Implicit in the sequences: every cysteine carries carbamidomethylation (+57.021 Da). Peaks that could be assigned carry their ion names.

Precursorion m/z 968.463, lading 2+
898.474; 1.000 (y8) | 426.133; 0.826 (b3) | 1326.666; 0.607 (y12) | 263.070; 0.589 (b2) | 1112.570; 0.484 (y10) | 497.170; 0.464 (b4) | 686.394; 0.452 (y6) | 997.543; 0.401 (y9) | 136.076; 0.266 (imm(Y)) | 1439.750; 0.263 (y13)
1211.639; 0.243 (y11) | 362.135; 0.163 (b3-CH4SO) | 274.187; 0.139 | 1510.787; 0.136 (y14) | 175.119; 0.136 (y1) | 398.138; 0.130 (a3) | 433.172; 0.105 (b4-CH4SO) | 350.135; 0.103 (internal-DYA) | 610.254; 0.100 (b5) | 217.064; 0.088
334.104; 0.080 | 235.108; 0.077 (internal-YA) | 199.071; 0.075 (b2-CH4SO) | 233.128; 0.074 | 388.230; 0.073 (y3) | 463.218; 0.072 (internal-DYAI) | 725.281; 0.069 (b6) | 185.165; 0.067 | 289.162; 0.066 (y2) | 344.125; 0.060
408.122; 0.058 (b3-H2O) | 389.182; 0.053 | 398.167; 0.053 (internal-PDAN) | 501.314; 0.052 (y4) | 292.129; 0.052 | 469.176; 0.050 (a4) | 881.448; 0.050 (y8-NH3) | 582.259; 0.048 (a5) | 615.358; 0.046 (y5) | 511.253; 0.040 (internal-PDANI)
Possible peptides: {"M[+15.9949]DYAIDVDVPDANIVNR": "99%"}
Molecular formula: C82H130N22O30S
Calculated mass: 1934.9044 Da
Intensity explained: 92%
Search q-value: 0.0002
From protein: Adenylate kinase (adk, C7GCY3)
Taxon: Roseburia intestinalis
Stretches of unproven order: M1-D2, P10-D11

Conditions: The sample analysed here came from Roseburia intestinalis L1-82. Sample details: strain: L1-82; genome: PRJNA30005; medium: YCFA with 0.5% acetylated galactoglucomannan; time: mid-exponential phase. Digestion protease: trypsin. Measured on Q Exactive (HCD).